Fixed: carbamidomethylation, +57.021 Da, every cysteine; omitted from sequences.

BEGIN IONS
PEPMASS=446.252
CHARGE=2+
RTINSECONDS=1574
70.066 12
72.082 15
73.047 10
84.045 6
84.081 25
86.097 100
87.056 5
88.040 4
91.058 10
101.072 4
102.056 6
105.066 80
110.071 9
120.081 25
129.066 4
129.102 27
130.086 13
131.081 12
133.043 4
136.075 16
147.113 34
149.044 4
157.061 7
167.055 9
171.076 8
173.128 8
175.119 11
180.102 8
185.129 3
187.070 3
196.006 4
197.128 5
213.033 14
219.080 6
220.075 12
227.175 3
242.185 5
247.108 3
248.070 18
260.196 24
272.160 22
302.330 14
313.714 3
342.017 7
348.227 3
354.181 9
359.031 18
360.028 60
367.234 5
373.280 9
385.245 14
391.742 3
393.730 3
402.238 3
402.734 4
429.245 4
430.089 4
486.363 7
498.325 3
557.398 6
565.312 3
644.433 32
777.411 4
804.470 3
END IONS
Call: SCSALLLK
Estimated confidence: near certain, 99%
Formula: C38H70N10O12S
Calculated monoisotopic mass: 890.4895 Da
Bonds covered: 7 of 7
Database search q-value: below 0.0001
Residues whose order the peaks leave open: none
Peaks accounted for: 86.10 imm(L/I); 147.11 y1+; 644.43 y6+; 129.10 y1-H2O+; 84.08 imm(K-NH3); 260.20 y2+; 272.16 int. SAL; 248.07 b2+; 385.25 int. SALL; 130.09 y1-NH3+; 220.08 a2+; 373.28 y3+; 486.36 y4+; 557.40 y5+; 242.19 y2-H2O+; 133.04 imm(C(cam)); 402.73 y7++; 804.47 y7+; 313.71 y6-H2O++; 393.73 y7-H2O++

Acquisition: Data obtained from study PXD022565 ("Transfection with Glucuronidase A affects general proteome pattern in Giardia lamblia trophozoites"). Organism of origin: Giardia duodenalis assemblage B. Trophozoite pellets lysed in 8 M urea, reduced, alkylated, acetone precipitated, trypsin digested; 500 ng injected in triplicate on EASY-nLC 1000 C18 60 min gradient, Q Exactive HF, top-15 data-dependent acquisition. The protease here was trypsin. The spectra come from Q Exactive HF, and fragmentation was by HCD.